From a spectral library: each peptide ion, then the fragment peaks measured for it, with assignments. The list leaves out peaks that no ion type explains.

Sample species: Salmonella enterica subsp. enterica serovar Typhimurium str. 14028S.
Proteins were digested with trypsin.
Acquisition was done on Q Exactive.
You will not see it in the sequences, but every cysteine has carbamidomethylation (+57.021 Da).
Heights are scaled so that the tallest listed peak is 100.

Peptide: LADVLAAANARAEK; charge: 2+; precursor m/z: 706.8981
1. 147.113: 2 [y(1)]
2. 157.134: 3 [a(2)]
3. 185.129: 5 [b(2)]
4. 187.108: 6 [internal-DV-CO]
5. 215.103: 3 [internal-DV]
6. 284.195: 2 [internal-VLA]
7. 286.139: 6 [internal-ADV]
8. 300.156: 35 [b(3)]
9. 328.186: 3 [internal-DVL]
10. 371.229: 21 [a(4)]
11. 399.225: 28 [b(4)]
12. 484.314: 5 [a(5)]
13. 507.788: 6 [y(10) 2+]
14. 512.307: 7 [b(5)]
15. 574.326: 3 [y(5)]
16. 583.347: 5 [b(6)]
17. 614.835: 4 [y(12) 2+]
18. 650.353: 8 [y(13) 2+]
19. 688.373: 9 [y(6)]
20. 759.410: 27 [y(7)]
21. 830.449: 51 [y(8)]
22. 883.478: 3 [y(9)-H2O]
23. 884.461: 3 [y(9)-NH3]
24. 901.486: 83 [y(9)]
25. 1014.570: 61 [y(10)]
26. 1113.626: 12 [y(11)]
27. 1228.651: 8 [y(12)]
28. 1412.788: 100 [p]
Probability: 0.99